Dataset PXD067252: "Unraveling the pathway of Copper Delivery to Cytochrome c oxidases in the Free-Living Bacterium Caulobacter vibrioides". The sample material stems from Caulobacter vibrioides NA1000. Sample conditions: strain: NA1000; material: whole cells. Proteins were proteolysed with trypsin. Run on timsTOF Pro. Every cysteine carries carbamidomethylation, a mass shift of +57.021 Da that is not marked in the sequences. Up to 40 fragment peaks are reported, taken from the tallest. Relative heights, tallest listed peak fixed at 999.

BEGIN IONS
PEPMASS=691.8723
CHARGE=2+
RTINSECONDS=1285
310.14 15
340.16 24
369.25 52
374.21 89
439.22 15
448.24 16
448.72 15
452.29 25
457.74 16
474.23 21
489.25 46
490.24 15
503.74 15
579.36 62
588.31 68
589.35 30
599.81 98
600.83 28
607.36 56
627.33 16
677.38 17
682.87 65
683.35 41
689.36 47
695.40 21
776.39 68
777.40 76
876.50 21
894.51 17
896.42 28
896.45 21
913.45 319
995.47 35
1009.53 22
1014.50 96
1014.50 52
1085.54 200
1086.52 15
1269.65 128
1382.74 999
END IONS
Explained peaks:
374.21	y(3) +AQR
489.25	y(4) +D
588.31	y(5) +V
689.36	y(6) +T
776.39	y(7) +S
913.45	y(8) +H
1014.50	y(9) +T
1085.54	y(10) +A
599.81	y(11)^2 +L
1269.65	y(12) +A
369.25	b(4)
607.36	b(6) +TH
894.51	b(9) +STV
1009.53	b(10) +D
896.42	y(8)-17
448.72	y(8)-17^2
452.29	b(5)-18
589.35	b(6)-18
876.50	b(9)-18
579.36	a(6)
682.87	precursor-18^2
683.35	precursor-17^2
1382.74	precursor
Peptide call: IALATHSTVDAQR, 0.99
Mods: none | Molecular formula: C58H99N19O20 | Share of listed intensity explained: 86% | Backbone bonds with an ion: 10 of 12 | Organism: Caulobacter vibrioides